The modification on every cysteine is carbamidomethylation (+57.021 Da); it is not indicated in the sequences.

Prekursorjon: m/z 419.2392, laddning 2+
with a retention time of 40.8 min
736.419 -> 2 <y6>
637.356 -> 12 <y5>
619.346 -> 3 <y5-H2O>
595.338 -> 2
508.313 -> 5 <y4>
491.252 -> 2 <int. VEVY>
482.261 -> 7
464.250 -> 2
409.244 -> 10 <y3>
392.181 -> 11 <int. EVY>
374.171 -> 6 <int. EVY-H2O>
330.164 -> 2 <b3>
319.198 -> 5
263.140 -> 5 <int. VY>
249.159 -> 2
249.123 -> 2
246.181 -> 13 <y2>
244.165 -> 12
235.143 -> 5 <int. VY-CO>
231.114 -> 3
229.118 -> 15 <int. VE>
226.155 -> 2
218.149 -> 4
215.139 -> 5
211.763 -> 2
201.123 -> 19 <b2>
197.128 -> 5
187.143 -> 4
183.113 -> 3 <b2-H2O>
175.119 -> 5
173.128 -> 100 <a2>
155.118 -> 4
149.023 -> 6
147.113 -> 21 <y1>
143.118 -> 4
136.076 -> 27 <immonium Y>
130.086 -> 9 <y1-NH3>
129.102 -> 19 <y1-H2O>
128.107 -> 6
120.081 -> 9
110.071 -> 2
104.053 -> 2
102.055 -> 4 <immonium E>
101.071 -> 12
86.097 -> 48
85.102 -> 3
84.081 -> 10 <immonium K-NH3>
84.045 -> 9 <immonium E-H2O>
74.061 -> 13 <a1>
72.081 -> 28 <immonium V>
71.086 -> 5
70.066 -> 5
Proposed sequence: TVEVYVK, probability 0.99
PTMs: none | Theoretical neutral mass: 836.4644 Da | Precursor mass error: -0.6 ppm | Bond coverage: 6 of 6 | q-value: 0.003

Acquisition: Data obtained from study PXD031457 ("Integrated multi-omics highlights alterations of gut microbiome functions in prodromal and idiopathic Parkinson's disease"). The sample: organism: human gut metagenome; material: feces. The protease here was trypsin. Instrument of acquisition: Q Exactive HF.